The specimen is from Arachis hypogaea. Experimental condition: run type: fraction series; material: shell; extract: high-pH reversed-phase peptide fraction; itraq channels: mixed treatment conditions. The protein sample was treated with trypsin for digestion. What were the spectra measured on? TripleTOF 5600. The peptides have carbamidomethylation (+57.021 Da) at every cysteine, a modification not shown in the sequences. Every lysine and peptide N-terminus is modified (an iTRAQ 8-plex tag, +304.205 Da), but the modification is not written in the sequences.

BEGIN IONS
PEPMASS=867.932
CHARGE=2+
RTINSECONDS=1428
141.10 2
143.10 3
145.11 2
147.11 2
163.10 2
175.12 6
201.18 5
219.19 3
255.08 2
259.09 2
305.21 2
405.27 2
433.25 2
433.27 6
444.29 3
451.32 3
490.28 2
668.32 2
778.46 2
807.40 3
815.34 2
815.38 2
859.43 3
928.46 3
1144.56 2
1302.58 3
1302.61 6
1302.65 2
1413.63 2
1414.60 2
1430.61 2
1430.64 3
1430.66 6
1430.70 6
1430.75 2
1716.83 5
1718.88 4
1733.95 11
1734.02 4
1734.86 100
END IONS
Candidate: QGTSELFSGSFDR
Confidence: very likely, 90%
PTMs: only the fixed ones; Monoisotopic mass: 1733.8527 Da; Cleavages seen: 4 of 12; Order not shown by the fragments: G2-E5, F7-D12
Annotated peaks:
175.12,y1
405.27,a1
433.27,b1
807.40,b5
815.38,y7
859.43,precursor-NH3^2
928.46,y8
1302.61,y12
1734.86,precursor